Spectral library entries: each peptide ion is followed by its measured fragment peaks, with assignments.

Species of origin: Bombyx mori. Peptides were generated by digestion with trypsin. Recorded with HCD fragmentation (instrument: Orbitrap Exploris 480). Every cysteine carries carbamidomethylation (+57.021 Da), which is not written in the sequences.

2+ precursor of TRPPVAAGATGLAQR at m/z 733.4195
175.120 279 y(1)
199.073 44
214.131 45
223.121 65
241.131 736 b(2)-NH3
258.158 522 b(2)
267.110 47
272.173 74
286.152 70 y(2)-NH3
301.189 78
340.164 43
360.201 59
543.219 49
604.845 481 y(13)++
620.313 106
677.342 215
689.388 75
711.407 245
724.418 82 parent-H2O++
759.298 67
773.431 59 y(8)
792.371 114
816.322 71
844.470 60 y(9)
845.430 66
885.343 50
915.509 105 y(10)
952.402 114
976.348 50
979.539 79 b(11)
1023.439 68
1064.628 45 a(12)
1092.621 75 b(12)
1105.392 48
1111.632 90 y(12)
1163.662 90 b(13)
1191.663 53 y(13)-NH3
1208.684 999 y(13)
1263.730 54 a(14)
1291.718 99 b(14)
Confidence: confident, 99%

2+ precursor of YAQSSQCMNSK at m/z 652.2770
136.077 999 immonium Y
143.083 103
146.065 125
147.114 125 y(1)
161.093 115
171.078 139
175.120 175
189.088 100
191.086 197
200.105 117 int(AQ)
201.071 104
207.114 604 a(2)
216.100 118 int(QS)
219.082 185
234.147 149 y(2)
235.109 308 b(2)
240.100 137
246.158 241
302.118 154
348.189 205 y(3)
358.214 252
363.170 107 b(3)
479.230 191 y(4)
520.234 135
526.220 124 y(9)-H2O++
634.276 131
635.261 165
639.266 290 y(5)
750.298 112 y(6)-NH3
794.306 104
795.299 234
854.352 255 y(7)
896.352 248
941.389 541 y(8)
983.377 276
1052.416 249 y(9)-NH3
1069.443 117 y(9)
1084.421 196
1140.485 107 y(10)
1171.456 172
Confidence: confident, 99%

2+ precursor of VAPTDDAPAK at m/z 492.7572
110.072 203
112.088 118
116.071 87
129.103 332 y(1)-H2O
130.087 190 y(1)-NH3
136.077 528
141.104 94 int(AP-CO)
143.119 708 a(2)
147.114 370 y(1)
158.094 228
169.098 109 int(AP)
171.114 649 b(2)
175.120 348
199.109 171 int(PT)
218.152 99 y(2)
223.109 62
232.142 100
271.110 116
272.112 220
289.121 145
290.123 309
300.108 93
314.139 94 int(PTD)
315.205 665 y(3)
386.243 307 y(4)
407.704 843 y(8)++
429.163 187 int(PTDD)
435.274 156
472.204 65
474.218 96
475.198 103
482.189 62
500.202 230 int(PTDDA)
501.275 163 y(5)
616.299 455 y(6)
695.364 157
699.334 62 y(7)-H2O
717.346 999 y(7)
727.330 117
814.400 503 y(8)
Confidence: confident, 99%